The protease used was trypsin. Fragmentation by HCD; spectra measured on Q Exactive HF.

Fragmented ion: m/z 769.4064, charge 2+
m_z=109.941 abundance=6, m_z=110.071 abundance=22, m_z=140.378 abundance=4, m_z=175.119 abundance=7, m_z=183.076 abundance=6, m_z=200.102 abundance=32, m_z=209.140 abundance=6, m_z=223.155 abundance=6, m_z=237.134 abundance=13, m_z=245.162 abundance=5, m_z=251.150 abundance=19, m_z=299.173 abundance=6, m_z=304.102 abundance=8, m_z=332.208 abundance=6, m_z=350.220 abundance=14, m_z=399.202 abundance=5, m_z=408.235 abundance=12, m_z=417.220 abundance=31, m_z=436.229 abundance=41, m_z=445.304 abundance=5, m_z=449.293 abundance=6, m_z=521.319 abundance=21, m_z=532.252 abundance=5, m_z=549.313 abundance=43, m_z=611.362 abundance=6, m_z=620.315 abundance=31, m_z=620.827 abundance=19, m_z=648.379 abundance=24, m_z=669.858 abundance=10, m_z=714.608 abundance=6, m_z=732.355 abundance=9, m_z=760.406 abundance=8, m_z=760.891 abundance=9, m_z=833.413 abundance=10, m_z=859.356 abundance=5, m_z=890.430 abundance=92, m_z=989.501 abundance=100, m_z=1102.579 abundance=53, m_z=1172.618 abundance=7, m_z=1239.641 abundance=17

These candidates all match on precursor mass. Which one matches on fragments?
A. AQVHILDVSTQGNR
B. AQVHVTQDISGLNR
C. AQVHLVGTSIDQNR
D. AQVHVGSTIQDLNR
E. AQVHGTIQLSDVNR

C, that is, AQVHLVGTSIDQNR. The counts of b and y ions that match are 10 for A, 8 for B, 16 for C, 8 for D and 8 for E.

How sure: 99%
Fragment ions: 110.071: imm H, 175.119: y1, 183.076: b2-NH3, 200.102: b2, 209.140: int. VH-CO, 223.155: int. HL-CO, 237.134: int. VH, 251.150: int. HL, 299.173: b3, 350.220: int. VHL, 408.235: a4, 417.220: y3, 436.229: b4, 521.319: a5, 532.252: y4, 549.313: b5, 620.315: y11^2, 648.379: b6, 669.858: y12^2, 732.355: y6, 760.406: p-H2O^2, 760.891: p-NH3^2, 833.413: y7, 890.430: y8, 989.501: y9, 1102.579: y10, 1239.641: y11